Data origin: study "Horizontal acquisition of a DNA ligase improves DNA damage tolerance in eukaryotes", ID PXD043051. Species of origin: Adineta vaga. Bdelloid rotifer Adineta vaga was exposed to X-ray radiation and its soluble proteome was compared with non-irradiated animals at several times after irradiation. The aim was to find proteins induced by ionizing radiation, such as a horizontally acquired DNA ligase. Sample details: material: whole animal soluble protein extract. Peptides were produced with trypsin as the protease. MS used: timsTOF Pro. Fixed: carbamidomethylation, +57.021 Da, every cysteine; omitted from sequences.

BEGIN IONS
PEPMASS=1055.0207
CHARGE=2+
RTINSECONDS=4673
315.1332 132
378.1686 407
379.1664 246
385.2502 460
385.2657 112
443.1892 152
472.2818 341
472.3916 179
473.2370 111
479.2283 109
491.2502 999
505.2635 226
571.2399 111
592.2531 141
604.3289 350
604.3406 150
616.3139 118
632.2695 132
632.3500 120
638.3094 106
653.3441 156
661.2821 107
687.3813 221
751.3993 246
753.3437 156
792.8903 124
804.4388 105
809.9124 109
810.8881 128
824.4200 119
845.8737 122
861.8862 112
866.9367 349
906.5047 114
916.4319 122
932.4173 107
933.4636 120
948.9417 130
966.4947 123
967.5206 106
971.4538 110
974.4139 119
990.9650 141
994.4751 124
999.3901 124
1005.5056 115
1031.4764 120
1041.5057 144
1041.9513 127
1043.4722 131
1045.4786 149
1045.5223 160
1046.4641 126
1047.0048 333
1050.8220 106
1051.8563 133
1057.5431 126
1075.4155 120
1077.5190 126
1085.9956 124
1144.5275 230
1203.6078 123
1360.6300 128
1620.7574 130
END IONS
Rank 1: YDVIIFDVNNNDSQSPLR
Posterior probability: 99%
Runners-up: none
Formula: C92H141N25O32
Mass error: +4.5 ppm
Residues the ladder does not order: Y1-V3, D7-V8, N11-D12, S13-Q14, P16-R18
Assigned peaks:
| m/z | ion |
|---|---|
| 491.2502 | b4 |
| 385.2502 | y3 |
| 378.1686 | b3 |
| 604.3289 | b5 |
| 472.2818 | y4 |
| 751.3993 | b6 |
| 1144.5275 | y10 |
| 687.3813 | y6 |
| 753.3437 | y13^2+ |
| 916.4319 | y8 |
| 473.2370 | b4-H2O |